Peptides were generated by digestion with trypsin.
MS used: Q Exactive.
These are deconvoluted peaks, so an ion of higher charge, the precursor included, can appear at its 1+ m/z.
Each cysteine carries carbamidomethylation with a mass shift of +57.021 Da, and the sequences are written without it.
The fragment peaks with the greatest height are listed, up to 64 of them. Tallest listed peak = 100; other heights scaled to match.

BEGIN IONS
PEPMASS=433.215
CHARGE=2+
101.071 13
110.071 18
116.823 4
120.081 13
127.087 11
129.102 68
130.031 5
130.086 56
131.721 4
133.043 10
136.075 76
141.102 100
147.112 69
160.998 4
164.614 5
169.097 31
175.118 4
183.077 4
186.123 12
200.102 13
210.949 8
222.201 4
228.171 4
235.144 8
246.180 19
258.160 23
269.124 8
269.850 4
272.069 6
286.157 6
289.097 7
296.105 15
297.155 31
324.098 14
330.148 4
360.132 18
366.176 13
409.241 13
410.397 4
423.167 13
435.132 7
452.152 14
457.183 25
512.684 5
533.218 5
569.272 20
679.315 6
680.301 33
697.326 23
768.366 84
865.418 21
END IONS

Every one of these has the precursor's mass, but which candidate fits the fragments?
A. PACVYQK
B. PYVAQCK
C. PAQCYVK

Selected: C, PAQCYVK.

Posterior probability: 0.99
Matched peaks: 101.071 [immonium Q], 129.102 [y1-H2O+], 130.086 [y1-NH3+], 133.043 [immonium C(cam)], 136.075 [immonium Y], 141.102 [a2+], 147.112 [y1+], 169.097 [b2+], 200.102 [internal AQ], 228.171 [y2-H2O+], 246.180 [y2+], 289.097 [internal QC], 296.105 [internal CY-CO], 297.155 [b3+], 324.098 [internal CY], 360.132 [internal AQC], 409.241 [y3+], 423.167 [internal CYV], 457.183 [b4+], 569.272 [y4+], 680.301 [y5-NH3+], 697.326 [y5+], 768.366 [y6+], 865.418 [prec+]